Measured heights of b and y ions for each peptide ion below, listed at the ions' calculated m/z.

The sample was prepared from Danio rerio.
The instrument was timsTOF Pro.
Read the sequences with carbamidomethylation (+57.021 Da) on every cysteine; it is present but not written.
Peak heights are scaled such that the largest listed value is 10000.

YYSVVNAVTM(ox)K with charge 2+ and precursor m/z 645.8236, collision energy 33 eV
294.15  8398 y2
327.13  5732 b2
395.20  10000 y3
414.17  6533 b3
494.26  3601 y4
513.23  2800 b4
565.30  6802 y5
612.30  1466 b5
679.34  8667 y6
778.41  3999 y7
797.38  2534 b7
877.48  6265 y8
896.45  1600 b8
964.51  4268 y9

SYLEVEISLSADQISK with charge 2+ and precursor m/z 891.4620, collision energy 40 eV
234.14  10000 y2
251.10  6001 b2
364.19  6738 b3
475.29  1158 y4
493.23  5474 b4
590.31  3264 y5
592.30  2421 b5
661.35  4106 y6
721.34  4946 b6
748.38  3474 y7
834.42  6738 b7
861.47  2316 y8
921.46  2632 b8
948.50  1368 y9
1061.58  2316 y10
1190.63  2842 y11
1192.61  4946 b11
1289.69  3999 y12

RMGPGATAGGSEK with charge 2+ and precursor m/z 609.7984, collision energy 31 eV
276.16  10000 y2
345.17  6885 b3
363.19  3118 y3
420.21  1299 y4
477.23  1428 y5
499.24  2467 b5
548.27  6621 y6
570.28  1169 b6
649.32  1559 y7
671.33  2598 b7
742.37  3118 b8
777.37  2986 y9
799.39  5586 b9
856.41  7534 b10
874.43  1169 y10
931.45  1299 y11
943.44  6235 b11
1072.48  3247 b12

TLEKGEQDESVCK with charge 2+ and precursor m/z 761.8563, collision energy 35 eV
307.14  10000 y2
344.18  7310 b3
406.21  1923 y3
493.24  1731 y4
529.30  8462 b5
622.29  4038 y5
658.34  7310 b6
737.31  6924 y6
786.40  3462 b7
901.43  2307 b8
994.41  2115 y8
1030.47  8271 b9
1051.44  1731 y9
1117.50  6152 b10
1179.53  3655 y10